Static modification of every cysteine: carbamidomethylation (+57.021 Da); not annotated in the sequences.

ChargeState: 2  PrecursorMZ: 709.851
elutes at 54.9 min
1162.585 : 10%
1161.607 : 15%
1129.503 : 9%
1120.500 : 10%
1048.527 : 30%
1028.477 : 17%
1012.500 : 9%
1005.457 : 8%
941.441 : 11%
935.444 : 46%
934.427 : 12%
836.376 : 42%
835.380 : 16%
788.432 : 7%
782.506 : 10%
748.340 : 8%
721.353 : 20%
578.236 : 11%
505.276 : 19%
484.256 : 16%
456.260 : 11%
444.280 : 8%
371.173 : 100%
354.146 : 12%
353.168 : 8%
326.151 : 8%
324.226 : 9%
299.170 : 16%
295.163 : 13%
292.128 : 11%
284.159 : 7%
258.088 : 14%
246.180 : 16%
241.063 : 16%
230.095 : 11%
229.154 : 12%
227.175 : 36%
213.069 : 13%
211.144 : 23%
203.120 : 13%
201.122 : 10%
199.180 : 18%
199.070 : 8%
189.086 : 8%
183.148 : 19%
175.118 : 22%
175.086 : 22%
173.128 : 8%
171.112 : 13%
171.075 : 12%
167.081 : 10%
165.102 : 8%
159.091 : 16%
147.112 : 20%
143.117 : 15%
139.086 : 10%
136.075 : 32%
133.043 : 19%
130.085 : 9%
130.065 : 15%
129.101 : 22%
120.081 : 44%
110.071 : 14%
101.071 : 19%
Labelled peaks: 147.11 (y1+ +K), 246.18 (y2+ +V), 505.28 (y4+ +GW[+15.9949]), 721.35 (y6+ +SE), 836.38 (y7+ +D), 935.44 (y8+ +V), 1048.53 (y9+ +L), 1161.61 (y10+ +L), 258.09 (b2+ +CP), 371.17 (b3+ +L), 484.26 (b4+ +L), 129.10 (y1-H2O+), 130.09 (y1-NH3+), 229.15 (y2-NH3+), 133.04 (a1+), 230.10 (a2+), 456.26 (a4+), 324.23 (internal PLL), 159.09 (immonium W)
Peptide candidates:
1. CPLLVDSEGW[+15.9949]VK (75%)
Measured neutral mass: 1417.687 Da

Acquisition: The sample material stems from Homo sapiens. Conditions of this sample: material: saliva. Enzyme used for proteolysis: trypsin. Fragmentation by HCD; spectra measured on Q Exactive.